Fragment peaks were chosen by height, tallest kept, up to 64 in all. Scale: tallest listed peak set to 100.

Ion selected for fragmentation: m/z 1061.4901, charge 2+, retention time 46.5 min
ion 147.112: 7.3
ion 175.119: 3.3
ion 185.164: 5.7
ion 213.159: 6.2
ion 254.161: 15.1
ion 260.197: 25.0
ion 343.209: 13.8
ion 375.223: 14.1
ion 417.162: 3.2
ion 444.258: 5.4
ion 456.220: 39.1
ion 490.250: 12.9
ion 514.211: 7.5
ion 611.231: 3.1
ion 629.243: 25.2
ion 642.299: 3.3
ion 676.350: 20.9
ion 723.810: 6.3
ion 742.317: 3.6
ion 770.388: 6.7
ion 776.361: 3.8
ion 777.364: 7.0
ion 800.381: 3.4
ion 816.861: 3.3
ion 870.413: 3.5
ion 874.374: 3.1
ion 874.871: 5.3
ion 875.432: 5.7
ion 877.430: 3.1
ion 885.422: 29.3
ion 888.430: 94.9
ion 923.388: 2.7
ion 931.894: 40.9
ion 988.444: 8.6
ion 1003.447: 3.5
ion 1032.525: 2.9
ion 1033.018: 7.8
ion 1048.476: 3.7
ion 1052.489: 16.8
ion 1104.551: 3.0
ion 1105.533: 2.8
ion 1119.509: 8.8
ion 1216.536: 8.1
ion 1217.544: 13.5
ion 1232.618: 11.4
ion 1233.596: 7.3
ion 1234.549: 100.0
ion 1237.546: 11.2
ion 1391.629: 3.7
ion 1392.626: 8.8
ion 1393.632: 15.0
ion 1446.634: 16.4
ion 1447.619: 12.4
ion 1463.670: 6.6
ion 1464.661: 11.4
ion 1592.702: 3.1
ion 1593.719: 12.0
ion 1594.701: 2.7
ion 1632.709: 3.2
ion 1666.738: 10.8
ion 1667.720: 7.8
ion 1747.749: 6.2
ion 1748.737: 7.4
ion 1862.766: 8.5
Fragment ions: 1234.549 -> b10; 888.430 -> y8; 931.894 -> b16^2; 456.220 -> b4; 885.422 -> b7; 629.243 -> internal-PDSVDD; 260.197 -> y2; 676.350 -> y6; 1052.489 -> precursor-H2O^2; 1446.634 -> b12; 254.161 -> b2; 375.223 -> y3; 1217.544 -> b10-NH3; 490.250 -> y4; 1464.661 -> y13-NH3+i; 1237.546 -> y11; 1666.738 -> y14; 1119.509 -> b9; 988.444 -> b17^2; 1862.766 -> b16; 1216.536 -> b10-H2O; 514.211 -> internal-PDSVD; 1748.737 -> b15+i; 147.112 -> y1; 770.388 -> b6; 1463.670 -> y13-NH3; 723.810 -> b12^2; 1747.749 -> b15; 874.871 -> b15^2+i; 1048.476 -> b8; 870.413 -> y8-H2O; 1003.447 -> y9; 816.861 -> b14^2; 642.299 -> b5; 417.162 -> internal-DSVD; 1632.709 -> b14; 874.374 -> b15^2; 923.388 -> b16-NH3^2
Ranking:
  RPSDWKDYADPDSVDDIK (prob. 99%)
Mods: none; Mass error: +0.3 ppm; Matched intensity: 79%; Cleavages seen: 13 of 17; Precursor neutral mass: 2120.966 Da; Residues whose order the peaks leave open: R1-P2, S3-D4, P11-D12, S13-V14
Another precursor seems to contribute: IVSTQEAC(cam)GADIVC(cam)TATPAR (2+), giving 175.119 -> y1; 213.159 -> b2; 343.209 -> y3; 444.258 -> y4; 875.432 -> y8; 1391.629 -> y13

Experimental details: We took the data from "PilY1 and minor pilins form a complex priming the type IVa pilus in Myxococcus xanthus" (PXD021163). Species of origin: Myxococcus xanthus DK 1622. Conditions of this sample: strain: DK1622 derivative. The protease here was trypsin. For these measurements the instrument was Q Exactive.